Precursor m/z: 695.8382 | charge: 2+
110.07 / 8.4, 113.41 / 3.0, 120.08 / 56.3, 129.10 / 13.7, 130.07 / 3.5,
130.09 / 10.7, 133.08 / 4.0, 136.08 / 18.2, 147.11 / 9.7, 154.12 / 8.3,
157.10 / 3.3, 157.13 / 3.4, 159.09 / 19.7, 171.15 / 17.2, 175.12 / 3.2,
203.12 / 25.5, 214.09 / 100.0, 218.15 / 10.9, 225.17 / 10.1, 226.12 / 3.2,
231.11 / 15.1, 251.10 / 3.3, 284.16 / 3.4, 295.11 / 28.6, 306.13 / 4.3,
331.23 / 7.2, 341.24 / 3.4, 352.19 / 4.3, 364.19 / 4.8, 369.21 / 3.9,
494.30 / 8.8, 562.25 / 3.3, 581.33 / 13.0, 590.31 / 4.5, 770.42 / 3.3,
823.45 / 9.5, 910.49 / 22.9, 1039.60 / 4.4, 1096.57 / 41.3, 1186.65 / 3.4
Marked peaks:
147.11  y1
218.15  y2
331.23  y3
494.30  y4
581.33  y5
823.45  y7
910.49  y8
1096.57  y9
295.11  b2
129.10  y1-H2O
130.09  y1-NH3
231.11  b2-CH4SO
251.10  int. SY
364.19  int. ISY
120.08  immonium F
136.08  immonium Y
159.09  immonium W
Best candidate: FM[+15.9949]WSEISYLAK (0.99)
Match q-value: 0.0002
Species: Mus musculus
Neutral mass: 1389.662 Da
Residues the ladder does not order: F1-M2, E5-I6

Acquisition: This one is from Mus musculus. Peptides were produced with trypsin as the protease. Fragmentation: HCD.